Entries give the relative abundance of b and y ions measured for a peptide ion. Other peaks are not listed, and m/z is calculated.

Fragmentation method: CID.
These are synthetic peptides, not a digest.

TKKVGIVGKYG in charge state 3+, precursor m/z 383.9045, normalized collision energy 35
    212.613 6 (y4^2)
    229.160 1 (b4^2)
    230.150 9 (b2)
    239.103 18 (y2)
    262.147 36 (y5^2)
    314.213 35 (b6^2)
    318.689 5 (y6^2)
    347.200 8 (y7^2)
    358.245 9 (b3)
    363.747 34 (b7^2)
    367.198 4 (y3)
    396.734 1 (y8^2)
    424.219 100 (y4)
    456.305 30 (b9^2)
    457.313 9 (b4)
    460.782 74 (y9^2)
    514.335 7 (b5)
    523.287 82 (y5)
    524.829 61 (y10^2)
    537.837 4 (b10^2)
    627.419 19 (b6)
    636.372 3 (y6)
    693.393 6 (y7)
    726.487 3 (b7)
    783.509 2 (b8)
    792.461 4 (y8)

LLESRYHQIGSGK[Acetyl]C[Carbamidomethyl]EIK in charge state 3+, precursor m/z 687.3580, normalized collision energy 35
    227.175 6 (b2)
    260.197 7 (y2)
    300.179 2 (b5^2)
    356.218 3 (b3)
    360.191 2 (y5^2)
    388.702 2 (y6^2)
    389.239 2 (y3)
    432.218 4 (y7^2)
    443.250 5 (b4)
    450.240 19 (b7^2)
    460.729 6 (y8^2)
    514.270 100 (b8^2)
    517.271 6 (y9^2)
    549.270 10 (y4)
    570.812 67 (b9^2)
    581.300 8 (y10^2)
    599.351 24 (b5)
    642.838 14 (b11^2)
    649.830 24 (y11^2)
    671.349 11 (b12^2)
    719.376 5 (y5)
    731.361 5 (y12^2)
    756.402 13 (b13^2)
    762.414 9 (b6)
    776.397 20 (y6)
    809.412 5 (y13^2)
    836.417 4 (b14^2)
    852.928 16 (y14^2)
    863.429 22 (y7)
    899.473 48 (b7)
    900.939 50 (b15^2)
    917.449 46 (y15^2)
    920.451 94 (y8)
    957.481 30 (b16^2)
    973.991 21 (y16^2)
    1027.532 5 (b8)
    1033.535 44 (y9)
    1140.616 3 (b9)
    1161.593 11 (y10)

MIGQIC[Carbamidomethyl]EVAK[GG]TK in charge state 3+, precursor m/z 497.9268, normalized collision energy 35
    245.132 8 (b2)
    245.653 1 (y3^2)
    248.160 4 (y2)
    281.171 3 (y4^2)
    330.706 3 (y5^2)
    395.227 1 (y6^2)
    430.212 5 (b4)
    475.242 8 (y7^2)
    490.298 10 (y3)
    531.784 4 (y8^2)
    543.296 7 (b5)
    561.336 26 (y4)
    595.814 2 (y9^2)
    622.810 2 (b10^2)
    624.324 100 (y10^2)
    660.404 8 (y5)
    673.334 1 (b11^2)
    680.866 15 (y11^2)
    703.327 2 (b6)
    789.446 5 (y6)
    832.369 11 (b7)
    931.438 2 (b8)
    949.477 1 (y7)

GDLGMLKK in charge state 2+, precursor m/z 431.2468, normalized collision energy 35
    147.113 4 (y1)
    173.056 8 (b2)
    275.208 2 (y2)
    286.140 2 (b3)
    343.161 2 (b4)
    345.223 100 (y6^2)
    388.292 5 (y3)
    402.736 5 (y7^2)
    474.202 3 (b5)
    519.332 6 (y4)
    576.354 30 (y5)
    587.286 7 (b6)
    689.438 8 (y6)
    715.381 3 (b7)

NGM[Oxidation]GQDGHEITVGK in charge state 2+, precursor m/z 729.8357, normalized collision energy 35
    303.203 27 (y3)
    319.107 13 (b3)
    404.250 100 (y4)
    517.334 33 (y5)
    570.786 20 (y11^2)
    619.214 33 (b6)
    628.272 7 (b12^2)
    644.304 67 (y12^2)
    646.377 47 (y6)
    656.783 13 (b13^2)
    672.814 80 (y13^2)
    676.236 13 (b7)
    783.436 20 (y7)
    813.294 27 (b8)
    840.457 93 (y8)
    942.337 40 (b9)
    955.484 47 (y9)
    1055.421 87 (b10)
    1083.543 13 (y10)
    1140.564 67 (y11)
    1156.469 27 (b11)
    1255.537 80 (b12)
    1312.559 13 (b13)

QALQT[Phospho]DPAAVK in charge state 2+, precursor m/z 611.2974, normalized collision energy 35
    200.103 3 (b2)
    243.158 5 (y5^2)
    246.181 34 (y2)
    300.671 2 (y6^2)
    313.187 18 (b3)
    317.218 18 (y3)
    388.255 3 (y4)
    391.178 7 (y7^2)
    441.246 11 (b4)
    455.208 44 (y8^2)
    485.308 100 (y5)
    511.750 47 (y9^2)
    547.268 22 (y10^2)
    600.335 34 (y6)
    622.260 16 (b5)
    737.287 27 (b6)
    781.349 55 (y7)
    834.339 3 (b7)
    905.376 2 (b8)
    909.408 7 (y8)
    976.414 11 (b9)
    1022.492 9 (y9)
    1075.482 8 (b10)
    1093.529 10 (y10)

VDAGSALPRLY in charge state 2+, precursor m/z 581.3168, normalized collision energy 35
    182.081 2 (y1)
    215.103 6 (b2)
    286.140 3 (b3)
    295.165 2 (y2)
    331.205 1 (y5^2)
    343.161 2 (b4)
    430.193 6 (b5)
    434.238 3 (b9^2)
    438.751 2 (y8^2)
    451.266 3 (y3)
    474.269 8 (y9^2)
    490.780 9 (b10^2)
    501.230 12 (b6)
    531.783 1 (y10^2)
    548.319 100 (y4)
    614.314 40 (b7)
    661.403 32 (y5)
    711.367 1 (b8)
    732.440 23 (y6)
    819.472 8 (y7)
    867.468 3 (b9)
    876.494 10 (y8)
    947.531 9 (y9)
    980.552 4 (b10)
    1062.558 1 (y10)

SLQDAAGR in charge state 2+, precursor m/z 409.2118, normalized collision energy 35
    175.119 2 (y1)
    201.123 33 (b2)
    232.140 16 (y2)
    303.178 19 (y3)
    309.154 91 (y6^2)
    329.182 11 (b3)
    365.696 5 (y7^2)
    374.215 12 (y4)
    444.209 7 (b4)
    489.242 60 (y5)
    515.246 9 (b5)
    586.283 6 (b6)
    617.300 100 (y6)

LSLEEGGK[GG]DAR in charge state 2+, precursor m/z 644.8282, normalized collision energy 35
    201.123 4 (b2)
    246.156 44 (y2)
    314.207 2 (b3)
    330.675 6 (y5^2)
    361.183 15 (y3)
    423.707 6 (y7^2)
    443.250 11 (b4)
    488.228 8 (y8^2)
    544.770 78 (y9^2)
    572.293 10 (b5)
    588.286 46 (y10^2)
    603.321 10 (y4)
    629.314 4 (b6)
    660.342 23 (y5)
    686.336 2 (b7)
    717.364 100 (y6)
    846.406 75 (y7)
    928.473 12 (b8)
    975.449 35 (y8)
    1043.500 41 (b9)
    1088.533 8 (y9)
    1114.537 6 (b10)
    1175.565 2 (y10)